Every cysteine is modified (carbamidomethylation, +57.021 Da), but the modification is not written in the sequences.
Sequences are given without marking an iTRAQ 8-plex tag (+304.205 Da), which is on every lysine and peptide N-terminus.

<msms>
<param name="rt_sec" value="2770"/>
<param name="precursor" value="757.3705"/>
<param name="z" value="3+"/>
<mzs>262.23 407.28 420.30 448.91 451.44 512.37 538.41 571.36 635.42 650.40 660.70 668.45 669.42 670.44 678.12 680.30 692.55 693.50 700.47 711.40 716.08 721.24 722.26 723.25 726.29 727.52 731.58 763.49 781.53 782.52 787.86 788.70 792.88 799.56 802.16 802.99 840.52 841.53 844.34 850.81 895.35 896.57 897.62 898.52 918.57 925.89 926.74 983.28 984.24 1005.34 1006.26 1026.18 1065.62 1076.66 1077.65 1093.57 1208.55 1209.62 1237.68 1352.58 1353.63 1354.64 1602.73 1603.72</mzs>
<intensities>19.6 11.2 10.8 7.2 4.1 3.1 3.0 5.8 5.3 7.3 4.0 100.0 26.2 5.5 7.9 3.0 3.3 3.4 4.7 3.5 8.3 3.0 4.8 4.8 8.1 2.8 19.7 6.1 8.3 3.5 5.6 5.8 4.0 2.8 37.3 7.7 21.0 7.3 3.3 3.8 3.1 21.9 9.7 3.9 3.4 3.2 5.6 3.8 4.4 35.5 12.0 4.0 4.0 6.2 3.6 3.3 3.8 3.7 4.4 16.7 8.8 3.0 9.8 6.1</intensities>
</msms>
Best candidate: DFGSEPQTADHLPPPDSR
Probability: 0.99
Elemental formula: C91[13C]7H148N27[15N]O34 | Theoretical neutral mass: 2269.0918 Da | Precursor mass error: -0.9 ppm | Matched intensity: 59% | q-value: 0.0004 | Order not shown by the fragments: F2-S4, P6-Q7, T8-A9, P14-D16, S17-R18
Annotated peaks: 262.23 (y2); 420.30 (b1); 571.36 (y5); 650.40 (y6-H2O); 668.45 (y6); 669.42 (y6 iso1); 693.50 (b4-H2O); 711.40 (b4); 716.08 (y13++); 763.49 (y7-H2O); 781.53 (y7); 782.52 (y7 iso1); 802.16 (b12++); 840.52 (b5); 918.57 (y8); 1005.34 (b16++); 1065.62 (b7); 1237.68 (b9); 1352.58 (b10); 1353.63 (b10 iso1); 1602.73 (b12); 1603.72 (b12 iso1)

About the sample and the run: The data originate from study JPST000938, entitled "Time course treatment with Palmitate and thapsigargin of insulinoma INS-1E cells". The biological material was derived from Rattus rattus. Sample conditions: material: INS-1E insulinoma cells; strain: INS-1E. The proteins had been digested by trypsin. Spectra from LTQ Orbitrap Velos, fragmentation method CID. Fragment m/z values are accurate only to about 0.5.